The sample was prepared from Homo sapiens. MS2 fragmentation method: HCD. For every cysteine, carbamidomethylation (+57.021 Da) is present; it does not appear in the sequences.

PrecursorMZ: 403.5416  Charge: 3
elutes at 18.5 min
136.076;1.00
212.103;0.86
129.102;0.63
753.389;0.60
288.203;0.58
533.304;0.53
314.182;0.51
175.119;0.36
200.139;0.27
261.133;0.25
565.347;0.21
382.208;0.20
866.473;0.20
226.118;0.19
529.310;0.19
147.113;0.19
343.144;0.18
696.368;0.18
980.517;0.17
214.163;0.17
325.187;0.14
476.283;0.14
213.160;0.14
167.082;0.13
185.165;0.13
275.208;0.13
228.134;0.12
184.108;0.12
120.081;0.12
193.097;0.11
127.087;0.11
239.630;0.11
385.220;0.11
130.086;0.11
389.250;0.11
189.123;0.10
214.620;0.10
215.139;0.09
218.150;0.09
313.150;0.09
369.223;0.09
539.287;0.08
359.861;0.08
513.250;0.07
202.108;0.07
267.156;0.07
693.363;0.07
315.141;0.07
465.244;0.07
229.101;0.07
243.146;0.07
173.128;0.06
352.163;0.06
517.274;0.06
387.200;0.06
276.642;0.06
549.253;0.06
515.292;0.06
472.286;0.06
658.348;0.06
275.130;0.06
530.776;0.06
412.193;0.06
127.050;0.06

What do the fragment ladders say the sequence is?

Neutral precursor mass: 1207.603 Da, from m/z 403.5416 at charge 3+.

y ladder (C-terminus first), start = water + proton (19.018):
y1 147.113: +128.095 = K
y2 275.208: +128.095 = K
y3 389.250: +114.042 = N
y4 476.283: +87.033 = S
y5 533.304: +57.021 = G
y6 696.368: +163.064 = Y
y7 753.389: +57.021 = G
y8 866.473: +113.084 = L/I
y9 980.517: +114.044 = N
The last y ion falls 228.09 short of MH+, which corresponds to a gap that may be D + L/I, or E + V, or M + P, or N + N (this step gives no order)

b ladder (N-terminus first), start = proton (1.007):
b2 229.101: +228.094 = a gap that may be D + L/I, or E + V, or M + P, or N + N (this step gives no order)
b3 343.144: +114.043 = N
b5 513.250: +170.106 = a gap that may be A + V, or G + L/I (this step gives no order)

Combined: (228.094 Da)NLGYGSNKK. These steps give only the mass of each gap. I and L are not distinguished.

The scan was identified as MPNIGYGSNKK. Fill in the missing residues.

228.094 Da is MP, whose residues add up to 228.093.
Peptide mass: 1207.602 Da (calculated).

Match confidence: high
Fragment annotation: y1-H2O 129.102, y1-NH3 130.086, imm(Y) 136.076, y1 147.113, b2 229.101, y5++ 267.156, y2 275.208, int(PNI) 325.187, b3 343.144, y10+++ 359.861, int(PNIG) 382.208, int(GSNK) 387.200, y3 389.250, y4 476.283, b5 513.250, y5-H2O 515.292, y10-NH3++ 530.776, y5 533.304, y10++ 539.287, y6 696.368, y7 753.389, y8 866.473, y9 980.517